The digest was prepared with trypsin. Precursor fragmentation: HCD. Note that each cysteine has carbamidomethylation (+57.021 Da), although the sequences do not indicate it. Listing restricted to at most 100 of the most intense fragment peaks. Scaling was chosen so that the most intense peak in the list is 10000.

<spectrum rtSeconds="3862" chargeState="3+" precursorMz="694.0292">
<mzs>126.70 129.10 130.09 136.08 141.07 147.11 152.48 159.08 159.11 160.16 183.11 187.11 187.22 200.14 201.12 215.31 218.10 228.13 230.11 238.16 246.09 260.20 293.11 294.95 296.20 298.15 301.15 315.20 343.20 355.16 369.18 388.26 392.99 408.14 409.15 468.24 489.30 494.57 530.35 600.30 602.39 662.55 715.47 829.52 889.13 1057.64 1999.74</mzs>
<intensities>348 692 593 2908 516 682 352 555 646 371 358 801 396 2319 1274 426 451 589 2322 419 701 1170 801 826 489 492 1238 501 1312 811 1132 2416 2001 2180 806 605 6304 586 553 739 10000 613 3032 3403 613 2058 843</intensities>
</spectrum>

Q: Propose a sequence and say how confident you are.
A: {"ADISVNMYEDINIITGALK": "near certain"}

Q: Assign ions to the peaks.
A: 129.10 y1-H2O; 130.09 y1-NH3; 136.08 Imm-Y; 147.11 y1; 159.08 a2; 159.11 int. SV-CO; 183.11 int. IS-H2O; 187.11 int. SV; 200.14 int. IN-CO; 201.12 int. IS; 228.13 int. IN; 230.11 int. TGA; 246.09 int. NM; 260.20 y2; 293.11 int. YE; 301.15 int. SVN; 343.20 int. ITGA; 369.18 b4-H2O; 388.26 y4; 408.14 int. YED; 409.15 int. NMY; 468.24 b5-H2O; 489.30 y5; 600.30 b6; 602.39 y6; 715.47 y7; 829.52 y8; 1057.64 y10

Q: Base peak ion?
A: The peak at m/z 602.39 belongs to y6, i.e. the last 6 residues (ITGALK), charge 1+.

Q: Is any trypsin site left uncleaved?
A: It has none.

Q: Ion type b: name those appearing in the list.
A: b6.

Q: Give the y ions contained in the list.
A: y1, y2, y4, y5, y6, y7, y8 and y10.